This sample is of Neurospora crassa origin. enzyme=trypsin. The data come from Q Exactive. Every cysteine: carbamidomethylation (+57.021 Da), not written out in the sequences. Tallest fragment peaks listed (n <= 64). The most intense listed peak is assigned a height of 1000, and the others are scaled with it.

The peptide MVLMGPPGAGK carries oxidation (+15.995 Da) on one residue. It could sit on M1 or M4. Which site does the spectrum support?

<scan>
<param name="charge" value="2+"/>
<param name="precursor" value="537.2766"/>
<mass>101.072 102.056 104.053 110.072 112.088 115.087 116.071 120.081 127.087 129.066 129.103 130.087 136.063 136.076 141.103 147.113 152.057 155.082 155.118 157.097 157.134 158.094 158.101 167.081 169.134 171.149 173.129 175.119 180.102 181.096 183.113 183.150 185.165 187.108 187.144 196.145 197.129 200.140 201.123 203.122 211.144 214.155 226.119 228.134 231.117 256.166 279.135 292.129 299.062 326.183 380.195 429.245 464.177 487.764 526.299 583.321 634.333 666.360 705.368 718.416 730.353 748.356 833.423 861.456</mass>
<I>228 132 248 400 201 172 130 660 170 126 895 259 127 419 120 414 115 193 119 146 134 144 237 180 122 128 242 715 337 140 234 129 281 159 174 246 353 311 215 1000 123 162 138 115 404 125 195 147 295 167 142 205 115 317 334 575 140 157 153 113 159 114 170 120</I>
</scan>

Site: M4. Peptide: MVLM(ox)GPPGAGK. It is M4, and not M1, that fits b2 at 231.117 and y8 at 730.353.

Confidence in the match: 0.99
Peaks accounted for: 203.122 -> a2 | 129.103 -> y1-H2O | 583.321 -> y7 | 147.113 -> y1 | 231.117 -> b2 | 526.299 -> y6 | 130.087 -> y1-NH3 | 104.053 -> imm. M | 429.245 -> y5 | 187.108 -> y2-NH3 | 730.353 -> y8 | 666.360 -> y8-CH4SO | 380.195 -> PPGAG internal | 226.119 -> PGA internal